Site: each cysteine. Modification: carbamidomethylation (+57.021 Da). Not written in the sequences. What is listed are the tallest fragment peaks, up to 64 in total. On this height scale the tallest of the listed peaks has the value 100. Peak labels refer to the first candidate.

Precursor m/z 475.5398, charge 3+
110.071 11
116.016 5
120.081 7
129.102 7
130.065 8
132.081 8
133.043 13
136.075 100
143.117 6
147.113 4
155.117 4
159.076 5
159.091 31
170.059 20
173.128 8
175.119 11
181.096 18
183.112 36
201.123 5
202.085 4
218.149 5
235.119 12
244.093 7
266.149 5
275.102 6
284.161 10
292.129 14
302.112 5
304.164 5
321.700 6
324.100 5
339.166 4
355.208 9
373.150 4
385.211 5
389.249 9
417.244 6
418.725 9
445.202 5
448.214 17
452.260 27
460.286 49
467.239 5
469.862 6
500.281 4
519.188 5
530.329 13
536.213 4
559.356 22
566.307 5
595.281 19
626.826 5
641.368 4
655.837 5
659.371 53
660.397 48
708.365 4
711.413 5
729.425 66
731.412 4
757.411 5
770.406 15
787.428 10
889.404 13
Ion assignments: y1+ +K 147.113 | y2+ +A 218.149 | y3+ +H 355.208 | y4+ +P 452.260 | y5+ +N 566.307 | y7+ +CY 889.404 | y7++ 445.202 | b2+ +WD 302.112 | b3+ +A 373.150 | b4+ +Y 536.213 | y1-H2O+ 129.102 | y2-NH3+ 201.123 | p-NH3+++ 469.862 | imm H 110.071 | imm C(cam) 133.043 | imm Y 136.075 | imm W 159.091
Rank 1: WDAYCYNPHAK
Confidence: very high
PTMs: only the fixed ones
Monoisotopic mass: 1423.5979 Da
Error: -0.2 ppm
Explained intensity: 30%
Cleavages seen: 8 of 10
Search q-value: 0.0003
Source protein: Tumor necrosis factor-inducible gene 6 protein (TNFAIP6, P98066)
Protein positions: 123-133
Protein's organism: Homo sapiens
Order not fixed by the main ion series: W1-D2, C5-Y6

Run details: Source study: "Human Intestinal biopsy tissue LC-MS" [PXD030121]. The sample was sourced from Homo sapiens. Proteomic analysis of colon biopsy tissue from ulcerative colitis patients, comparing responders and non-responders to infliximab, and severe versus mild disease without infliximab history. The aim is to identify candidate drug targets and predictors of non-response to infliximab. Recorded for this sample: material: colon biopsy tissue; clinical group: severe ulcerative colitis; treatment: none (no infliximab history). The digest was prepared with trypsin. Instrument = Orbitrap Exploris 480; fragmentation = HCD.